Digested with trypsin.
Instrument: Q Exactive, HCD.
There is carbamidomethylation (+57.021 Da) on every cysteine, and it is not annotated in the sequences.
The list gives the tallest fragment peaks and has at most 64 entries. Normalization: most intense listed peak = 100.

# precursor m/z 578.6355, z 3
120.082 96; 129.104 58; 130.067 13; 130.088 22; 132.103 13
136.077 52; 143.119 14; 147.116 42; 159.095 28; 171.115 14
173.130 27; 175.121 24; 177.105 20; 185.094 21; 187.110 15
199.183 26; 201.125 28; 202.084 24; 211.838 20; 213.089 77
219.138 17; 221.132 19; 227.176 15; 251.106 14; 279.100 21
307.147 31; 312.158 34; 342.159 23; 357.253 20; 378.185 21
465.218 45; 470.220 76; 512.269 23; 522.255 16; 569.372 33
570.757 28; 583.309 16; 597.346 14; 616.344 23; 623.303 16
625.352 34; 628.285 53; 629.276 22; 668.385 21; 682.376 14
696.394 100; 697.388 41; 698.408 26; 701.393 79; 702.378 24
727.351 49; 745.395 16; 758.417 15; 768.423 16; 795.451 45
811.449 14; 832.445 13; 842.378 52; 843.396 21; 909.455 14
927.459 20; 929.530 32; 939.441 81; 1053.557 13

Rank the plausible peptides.
FGHIGIAVPDVYSACK, 0.99

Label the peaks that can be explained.
120.082: immonium F
129.104: y1-18
130.088: y1-17
136.077: immonium Y
143.119: internal IG-28
147.116: y1
171.115: internal IG
177.105: a2
185.094: internal PD-28
213.089: internal PD
251.106: internal YS
307.147: y2
312.158: internal VPD
342.159: b3
378.185: y3
465.218: y4
470.220: y8(2+)
512.269: b5
625.352: b6
628.285: y5
696.394: b7
727.351: y6
795.451: b8
842.378: y7
939.441: y8

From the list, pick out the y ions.
y1, y2, y3, y4, y5, y6, y7 and y8.